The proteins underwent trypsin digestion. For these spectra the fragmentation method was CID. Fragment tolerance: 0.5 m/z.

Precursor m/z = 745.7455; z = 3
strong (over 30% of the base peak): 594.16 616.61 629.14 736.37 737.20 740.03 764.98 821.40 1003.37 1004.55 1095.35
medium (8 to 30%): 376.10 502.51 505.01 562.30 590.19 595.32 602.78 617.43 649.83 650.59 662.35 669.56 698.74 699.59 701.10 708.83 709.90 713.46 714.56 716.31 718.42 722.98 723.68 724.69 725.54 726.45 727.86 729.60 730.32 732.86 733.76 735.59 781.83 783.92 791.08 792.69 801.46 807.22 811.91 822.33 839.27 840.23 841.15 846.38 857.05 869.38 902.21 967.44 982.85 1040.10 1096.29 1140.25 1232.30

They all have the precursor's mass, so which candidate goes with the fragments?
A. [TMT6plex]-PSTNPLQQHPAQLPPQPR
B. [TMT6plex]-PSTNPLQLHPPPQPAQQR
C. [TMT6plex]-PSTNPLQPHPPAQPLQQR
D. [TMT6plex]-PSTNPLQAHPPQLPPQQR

The peptide is [TMT6plex]-PSTNPLQQHPAQLPPQPR (A). Match counts for b and y ions: 16 for A, 7 for B, 9 for C and 5 for D.

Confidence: very high, 99%
Fragment matches: 1003.37 is y9, 594.16 is y5, 1004.55 is y9 isotope, 821.40 is b13++, 616.61 is b9++, 1095.35 is b8, 764.98 is b12++, 629.14 is b4, 967.44 is b7, 698.74 is y12++, 595.32 is y5 isotope, 982.85 is b16++, 839.27 is b6, 1096.29 is b8 isotope